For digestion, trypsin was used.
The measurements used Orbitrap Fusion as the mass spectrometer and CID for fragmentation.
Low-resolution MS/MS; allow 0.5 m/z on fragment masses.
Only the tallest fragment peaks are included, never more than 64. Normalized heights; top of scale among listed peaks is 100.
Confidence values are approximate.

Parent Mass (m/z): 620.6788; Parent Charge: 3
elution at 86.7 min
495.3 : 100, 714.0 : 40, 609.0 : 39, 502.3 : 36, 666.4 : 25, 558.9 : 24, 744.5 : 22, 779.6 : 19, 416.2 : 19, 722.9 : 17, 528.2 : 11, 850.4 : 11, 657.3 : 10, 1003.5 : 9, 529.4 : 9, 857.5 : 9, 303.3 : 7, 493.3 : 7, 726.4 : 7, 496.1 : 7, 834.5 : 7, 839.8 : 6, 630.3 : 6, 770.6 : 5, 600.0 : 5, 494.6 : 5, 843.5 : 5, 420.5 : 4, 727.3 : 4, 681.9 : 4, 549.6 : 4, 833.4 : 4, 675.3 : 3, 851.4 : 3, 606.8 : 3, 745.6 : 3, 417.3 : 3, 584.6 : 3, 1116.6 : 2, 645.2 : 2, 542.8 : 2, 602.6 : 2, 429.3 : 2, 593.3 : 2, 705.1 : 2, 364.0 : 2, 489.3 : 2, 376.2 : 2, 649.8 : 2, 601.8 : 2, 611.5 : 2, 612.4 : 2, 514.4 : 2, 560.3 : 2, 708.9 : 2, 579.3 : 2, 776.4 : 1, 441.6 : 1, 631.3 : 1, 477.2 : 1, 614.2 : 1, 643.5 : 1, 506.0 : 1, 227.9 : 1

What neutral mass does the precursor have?
The m/z less the proton mass (1.00728), all multiplied by 3, is 1859.015 Da.

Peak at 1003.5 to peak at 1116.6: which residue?
The match is leucine or isoleucine (L/I): gap 113.1, residue mass 113.1.

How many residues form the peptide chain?
Residues: 14.

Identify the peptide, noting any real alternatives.
  (+229.16)-QMADTGK(+42.01)LNTLLQR - high, 99%

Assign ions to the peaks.
303.3 (y2), 416.2 (y3), 630.3 (y5), 744.5 (y6), 857.5 (y7), 429.3 (y7²⁺), 542.8 (y9²⁺), 593.3 (y10²⁺), 675.3 (b4), 833.4 (b6), 1003.5 (b7), 502.3 (b7²⁺), 1116.6 (b8), 558.9 (b8²⁺), 666.4 (b10²⁺), 722.9 (b11²⁺), 779.6 (b12²⁺), 843.5 (b13²⁺), 726.4 (y6-H2O), 714.0 (b11-H2O²⁺), 770.6 (b12-H2O²⁺), 834.5 (b13-H2O²⁺), 657.3 (b4-H2O or b10-H2O²⁺), 417.3 (y3 M+1), 631.3 (y5 M+1), 727.3 (y6-H2O M+1), 745.6 (y6 M+1)